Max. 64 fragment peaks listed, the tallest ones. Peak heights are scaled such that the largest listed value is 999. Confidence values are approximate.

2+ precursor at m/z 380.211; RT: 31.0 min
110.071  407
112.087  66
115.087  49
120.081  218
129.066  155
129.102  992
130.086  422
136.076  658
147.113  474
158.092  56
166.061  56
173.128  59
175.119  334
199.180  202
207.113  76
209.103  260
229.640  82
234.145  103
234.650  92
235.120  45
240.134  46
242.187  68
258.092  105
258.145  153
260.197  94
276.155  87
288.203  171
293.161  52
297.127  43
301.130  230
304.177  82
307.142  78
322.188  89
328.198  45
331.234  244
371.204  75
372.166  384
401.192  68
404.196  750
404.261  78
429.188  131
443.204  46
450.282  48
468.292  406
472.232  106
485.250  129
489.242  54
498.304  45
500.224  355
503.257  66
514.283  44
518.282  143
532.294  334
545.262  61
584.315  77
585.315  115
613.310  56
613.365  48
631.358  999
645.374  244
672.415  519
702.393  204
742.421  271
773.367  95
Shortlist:
* GAYHALK (high)
Formula: C35H54N10O9
Explained intensity: 55%
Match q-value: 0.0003
Ions assigned: 110.07 imm(H), 129.07 b2, 129.10 y1-H2O, 130.09 y1-NH3, 136.08 imm(Y), 147.11 y1, 234.65 y4^2, 242.19 y2-H2O, 260.20 y2, 322.19 internal HAL, 331.23 y3, 371.20 p-H2O^2, 372.17 internal AYH, 401.19 a4, 429.19 b4, 443.20 internal AYHA, 450.28 y4-H2O, 468.29 y4, 472.23 a5, 485.25 internal YHAL, 500.22 b5, 585.32 a6, 613.31 b6, 631.36 y5, 702.39 y6

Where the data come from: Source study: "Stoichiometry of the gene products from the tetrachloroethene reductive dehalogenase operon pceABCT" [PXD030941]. Cleaved with trypsin. Instrument used: Orbitrap Exploris 480.